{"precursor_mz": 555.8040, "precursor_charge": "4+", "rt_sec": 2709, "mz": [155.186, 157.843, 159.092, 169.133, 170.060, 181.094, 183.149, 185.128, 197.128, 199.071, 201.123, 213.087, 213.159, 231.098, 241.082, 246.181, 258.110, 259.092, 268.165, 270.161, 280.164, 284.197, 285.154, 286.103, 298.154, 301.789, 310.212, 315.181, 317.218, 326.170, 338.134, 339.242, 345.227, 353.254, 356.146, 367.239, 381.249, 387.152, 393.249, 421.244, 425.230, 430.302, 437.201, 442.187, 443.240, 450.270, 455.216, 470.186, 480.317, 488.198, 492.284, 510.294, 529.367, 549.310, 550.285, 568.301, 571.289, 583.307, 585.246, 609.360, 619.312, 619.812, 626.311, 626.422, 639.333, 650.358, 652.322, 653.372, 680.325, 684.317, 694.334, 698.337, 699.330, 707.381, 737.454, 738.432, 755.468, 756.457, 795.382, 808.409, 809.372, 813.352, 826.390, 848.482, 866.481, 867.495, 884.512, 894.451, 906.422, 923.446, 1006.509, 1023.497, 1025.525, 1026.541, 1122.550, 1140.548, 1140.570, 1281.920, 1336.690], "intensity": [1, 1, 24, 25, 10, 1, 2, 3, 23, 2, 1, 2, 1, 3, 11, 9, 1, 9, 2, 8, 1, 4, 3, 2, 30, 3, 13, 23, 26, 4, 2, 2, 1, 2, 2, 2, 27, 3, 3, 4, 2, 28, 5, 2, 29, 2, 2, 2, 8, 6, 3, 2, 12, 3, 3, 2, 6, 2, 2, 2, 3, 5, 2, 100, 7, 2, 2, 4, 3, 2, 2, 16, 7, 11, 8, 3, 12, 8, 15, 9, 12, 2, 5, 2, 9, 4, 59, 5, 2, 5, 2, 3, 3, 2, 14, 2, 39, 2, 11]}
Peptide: WKQPLKEDDPVEEPVIAVK 99%
Modifications: none
Precursor error: +1.4 ppm
Matched intensity: 74%
Bonds covered: 13 of 18
Neutral mass: 2219.187 Da
Residues the ladder does not order: W1-K2, P4-L5, K6-D8, V18-K19
What each peak is: 159.092 = W immonium, 169.133 = internal PV-CO, 185.128 = internal IA, 197.128 = internal PV, 213.087 = internal DP, 213.159 = internal VI, 231.098 = internal EE-CO, 241.082 = internal EE-H2O, 246.181 = y_2, 259.092 = internal EE, 284.197 = internal VIA, 298.154 = b_2-NH3, 310.212 = internal PVI, 315.181 = b_2, 317.218 = y_3, 326.170 = internal PVE, 338.134 = internal EEP-H2O, 356.146 = internal EEP, 381.249 = internal PVIA, 425.230 = b_3-H2O, 430.302 = y_4, 443.240 = b_3, 455.216 = internal PVEE, 480.317 = internal PVIAV, 488.198 = internal KEDD, 492.284 = y_9(2+), 529.367 = y_5, 583.307 = internal PLKED, 619.312 = b_10(2+), 626.422 = y_6, 653.372 = b_5, 698.337 = internal PLKEDD, 737.454 = y_7-H2O, 738.432 = y_7-NH3, 755.468 = y_7, 867.495 = y_8-NH3, 884.512 = y_8, 1025.525 = b_8, 1122.550 = b_9-H2O, 1140.570 = b_9, 1336.690 = b_11

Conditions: Organism(s): Sordaria macrospora. The sample: strain: R19027 (wild type); genotype: wild type; genome: PRJNA391581; material: mycelium; time: 7 days; medium: BMM liquid medium; method: trypsin digestion, pH 8. The sample was digested using trypsin.